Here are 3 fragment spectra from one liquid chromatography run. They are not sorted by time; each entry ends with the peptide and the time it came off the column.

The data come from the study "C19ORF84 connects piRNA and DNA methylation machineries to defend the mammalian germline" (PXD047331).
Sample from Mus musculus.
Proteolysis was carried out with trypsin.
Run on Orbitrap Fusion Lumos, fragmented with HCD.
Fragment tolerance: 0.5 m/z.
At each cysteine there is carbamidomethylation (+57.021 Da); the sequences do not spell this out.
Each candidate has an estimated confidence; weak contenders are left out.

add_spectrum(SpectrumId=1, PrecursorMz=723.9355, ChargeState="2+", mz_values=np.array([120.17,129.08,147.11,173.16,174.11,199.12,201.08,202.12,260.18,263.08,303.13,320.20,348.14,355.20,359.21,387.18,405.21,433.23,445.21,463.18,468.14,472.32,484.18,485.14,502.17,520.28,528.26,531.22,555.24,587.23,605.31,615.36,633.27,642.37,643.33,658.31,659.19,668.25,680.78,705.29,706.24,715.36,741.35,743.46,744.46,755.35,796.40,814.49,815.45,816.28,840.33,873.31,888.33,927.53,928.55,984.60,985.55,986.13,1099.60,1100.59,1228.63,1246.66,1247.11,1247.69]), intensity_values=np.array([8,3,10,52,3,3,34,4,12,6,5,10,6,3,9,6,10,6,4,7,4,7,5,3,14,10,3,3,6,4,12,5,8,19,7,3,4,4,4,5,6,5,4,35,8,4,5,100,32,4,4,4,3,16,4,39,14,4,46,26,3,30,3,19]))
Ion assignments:
147.11 → y1
260.18 → y2
359.21 → y3
472.32 → y4
642.37 → y6
743.46 → y7
814.49 → y8
927.53 → y9
984.60 → y10
1099.60 → y11
1246.66 → y12
201.08 → b2
348.14 → b3
463.18 → b4
520.28 → b5
633.27 → b6
129.08 → y1-H2O
796.40 → y8-H2O
1228.63 → y12-H2O
445.21 → b4-H2O
502.17 → b5-H2O
615.36 → b6-H2O
173.16 → a2
320.20 → a3
605.31 → a6
120.17 → imm. F
643.33 → y6 isotope
744.46 → y7 isotope
815.45 → y8 isotope
928.55 → y9 isotope
985.55 → y10 isotope
1100.59 → y11 isotope
Peptide call: SLFDGIATGLLVLK (very strong, 99%)
Recorded at 160.2 min

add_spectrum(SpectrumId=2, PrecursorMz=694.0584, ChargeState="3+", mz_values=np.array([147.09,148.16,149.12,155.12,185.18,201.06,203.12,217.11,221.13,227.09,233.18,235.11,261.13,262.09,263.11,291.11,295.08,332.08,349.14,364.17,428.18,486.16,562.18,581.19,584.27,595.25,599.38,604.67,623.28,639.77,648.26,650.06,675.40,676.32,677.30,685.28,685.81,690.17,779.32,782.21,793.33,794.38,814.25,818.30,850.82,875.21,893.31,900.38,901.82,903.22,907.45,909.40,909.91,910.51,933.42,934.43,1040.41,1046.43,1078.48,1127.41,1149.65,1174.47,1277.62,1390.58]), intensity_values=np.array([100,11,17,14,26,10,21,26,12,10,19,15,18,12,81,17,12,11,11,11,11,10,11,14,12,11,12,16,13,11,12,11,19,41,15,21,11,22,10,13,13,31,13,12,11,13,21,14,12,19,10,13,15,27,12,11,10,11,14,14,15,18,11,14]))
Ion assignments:
263.11 → y2
364.17 → y3
562.18 → y5
690.17 → y6
685.81 → y13++
875.21 → y17++
910.51 → y18++
261.13 → b2
332.08 → b3
1078.48 → b11
1149.65 → b12
1277.62 → b13
1390.58 → b14
909.40 → b18++
779.32 → b8-H2O
233.18 → a2
Peptide call: FLAAVAHSPLAAQLKPTTPF (very strong, 99%)
Recorded at 120.5 min

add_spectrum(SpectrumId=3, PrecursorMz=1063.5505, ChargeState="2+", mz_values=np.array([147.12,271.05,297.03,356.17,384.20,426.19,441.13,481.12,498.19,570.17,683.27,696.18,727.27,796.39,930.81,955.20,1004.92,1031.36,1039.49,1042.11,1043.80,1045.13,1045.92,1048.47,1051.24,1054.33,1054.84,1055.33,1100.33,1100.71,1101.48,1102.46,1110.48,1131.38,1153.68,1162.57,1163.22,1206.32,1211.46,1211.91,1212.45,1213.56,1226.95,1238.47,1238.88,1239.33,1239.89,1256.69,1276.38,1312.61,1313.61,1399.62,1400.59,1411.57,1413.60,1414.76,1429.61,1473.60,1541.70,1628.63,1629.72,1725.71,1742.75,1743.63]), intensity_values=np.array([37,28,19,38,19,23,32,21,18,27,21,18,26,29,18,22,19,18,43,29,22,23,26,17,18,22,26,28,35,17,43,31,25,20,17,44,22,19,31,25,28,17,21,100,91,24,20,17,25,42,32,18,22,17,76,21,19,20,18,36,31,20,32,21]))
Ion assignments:
147.12 → y1
441.13 → y3
570.17 → y4
683.27 → y5
796.39 → y6
1039.49 → y8
1110.48 → y9
1211.46 → y10
1312.61 → y11
1413.60 → y12
1541.70 → y13
1628.63 → y14
1742.75 → y15
271.05 → b3
384.20 → b4
498.19 → b5
1725.71 → y15-NH3
1004.92 → y18-H2O++
481.12 → b5-NH3
696.18 → b7-NH3
356.17 → a4
1054.33 → p-H2O++
1313.61 → y11 isotope
1414.76 → y12 isotope
1629.72 → y14 isotope
1743.63 → y15 isotope
Peptide call: VGNLNSQTTTADQLLEFFK (strong, 90%)
Recorded at 144.5 min